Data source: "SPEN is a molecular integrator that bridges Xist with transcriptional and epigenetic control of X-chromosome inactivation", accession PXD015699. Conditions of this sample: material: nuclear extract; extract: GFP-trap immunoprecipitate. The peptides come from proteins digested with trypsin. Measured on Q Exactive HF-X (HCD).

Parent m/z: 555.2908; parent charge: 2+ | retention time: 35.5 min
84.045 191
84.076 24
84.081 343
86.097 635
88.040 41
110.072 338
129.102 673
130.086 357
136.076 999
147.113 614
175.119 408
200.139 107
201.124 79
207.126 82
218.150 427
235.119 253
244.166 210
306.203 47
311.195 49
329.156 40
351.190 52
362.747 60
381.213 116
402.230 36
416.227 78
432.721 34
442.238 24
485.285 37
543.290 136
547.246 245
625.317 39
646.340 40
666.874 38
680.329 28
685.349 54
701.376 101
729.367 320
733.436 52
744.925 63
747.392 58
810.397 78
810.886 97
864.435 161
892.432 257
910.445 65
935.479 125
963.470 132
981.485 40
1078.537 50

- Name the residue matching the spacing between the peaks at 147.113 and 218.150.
  The distance between the peaks is 71.037, which fits the residue mass of alanine (A), 71.037.

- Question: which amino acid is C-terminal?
  Lysine (K).

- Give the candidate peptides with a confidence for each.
  - GRDLTWYAK (confidence 99%)

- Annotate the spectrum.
  - 84.08: immonium K-NH3
- 86.10: immonium L/I
- 88.04: immonium D
- 129.10: y1-H2O
- 130.09: y1-NH3
- 136.08: immonium Y
- 147.11: y1
- 200.14: y2-H2O
- 201.12: y2-NH3
- 218.15: y2
- 329.16: b3
- 381.21: y3
- 442.24: b4
- 543.29: b5
- 701.38: a6
- 729.37: b6
- 864.44: a7
- 892.43: b7
- 935.48: a8
- 963.47: b8

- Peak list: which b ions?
  b3, b4, b5, b6, b7 and b8.

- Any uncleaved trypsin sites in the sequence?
  Yes, 1; the enzyme did not cut after R2.

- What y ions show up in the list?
  y1, y2 and y3.